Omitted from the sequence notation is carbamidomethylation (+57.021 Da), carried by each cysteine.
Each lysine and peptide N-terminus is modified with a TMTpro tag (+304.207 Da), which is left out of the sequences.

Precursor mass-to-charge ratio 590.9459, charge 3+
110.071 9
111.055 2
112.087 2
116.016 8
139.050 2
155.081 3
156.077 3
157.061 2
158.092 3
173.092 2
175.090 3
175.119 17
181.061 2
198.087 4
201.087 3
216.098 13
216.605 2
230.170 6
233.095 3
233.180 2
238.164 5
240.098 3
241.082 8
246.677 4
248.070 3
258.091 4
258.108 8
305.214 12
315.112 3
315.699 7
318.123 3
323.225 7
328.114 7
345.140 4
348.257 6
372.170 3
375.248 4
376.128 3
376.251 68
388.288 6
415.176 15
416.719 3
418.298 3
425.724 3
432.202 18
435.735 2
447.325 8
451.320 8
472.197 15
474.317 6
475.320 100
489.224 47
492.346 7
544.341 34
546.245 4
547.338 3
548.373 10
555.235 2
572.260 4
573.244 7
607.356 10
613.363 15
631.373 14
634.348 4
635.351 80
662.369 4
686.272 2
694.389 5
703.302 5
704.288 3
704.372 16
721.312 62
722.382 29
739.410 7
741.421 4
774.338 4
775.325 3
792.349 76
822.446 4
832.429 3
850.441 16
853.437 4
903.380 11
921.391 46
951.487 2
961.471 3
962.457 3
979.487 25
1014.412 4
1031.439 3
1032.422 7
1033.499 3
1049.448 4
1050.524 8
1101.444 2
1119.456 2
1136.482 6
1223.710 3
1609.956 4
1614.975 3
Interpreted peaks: 112.087 -> imm. R-NH3; 155.081 -> GP internal; 158.092 -> y1-NH3; 173.092 -> EA-CO internal; 175.119 -> y1; 198.087 -> SQ-H2O internal; 201.087 -> EA internal; 216.098 -> SQ internal; 216.605 -> y3^2; 233.095 -> MT internal; 240.098 -> QE-H2O internal; 248.070 -> CS internal; 258.091 -> PC internal; 258.108 -> QE internal; 305.214 -> tag ion; 315.112 -> GPC internal; 318.123 -> y2-NH3; 345.140 -> SQE internal; 348.257 -> a1; 376.128 -> CSQ internal; 376.251 -> b1; 415.176 -> y3-NH3; 432.202 -> y3; 447.325 -> a2; 472.197 -> y4-NH3; 475.320 -> b2; 489.224 -> y4; 572.260 -> y5-H2O; 573.244 -> y5-NH3; 607.356 -> a3; 635.351 -> b3; 694.389 -> a4; 703.302 -> y6-H2O; 704.288 -> y6-NH3; 704.372 -> b4-H2O; 721.312 -> y6; 722.382 -> b4; 774.338 -> y7-H2O; 775.325 -> y7-NH3; 792.349 -> y7; 822.446 -> a5; 832.429 -> b5-H2O; 850.441 -> b5; 903.380 -> y8-H2O; 921.391 -> y8; 951.487 -> a6; 961.471 -> b6-H2O; 962.457 -> b6-NH3; 979.487 -> b6; 1031.439 -> y9-H2O; 1032.422 -> y9-NH3; 1033.499 -> b7-NH3; 1049.448 -> y9; 1050.524 -> b7; 1119.456 -> y10-NH3; 1136.482 -> y10
Best match: AVCSQEAMTGPCR [0.99]
Calculated monoisotopic mass: 1769.8184 Da
Cleavages seen: 10 of 12
Source protein: Amyloid beta precursor like protein 2 (Aplp2, P15943)
Species: Rattus norvegicus
Measured neutral mass: 1769.816 Da
Residues the ladder does not order: M8-T9, P11-C12

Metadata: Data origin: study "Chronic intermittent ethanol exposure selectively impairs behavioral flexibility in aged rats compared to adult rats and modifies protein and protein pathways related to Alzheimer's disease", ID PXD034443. In terms of species, the sample is from Rattus norvegicus. The sample: material: hippocampus; time: young adult (8 weeks old at start); tmt mix: ethanol gavage and water gavage rats; fraction: 18. The digest was prepared with trypsin. Analysis was carried out on Q Exactive HF.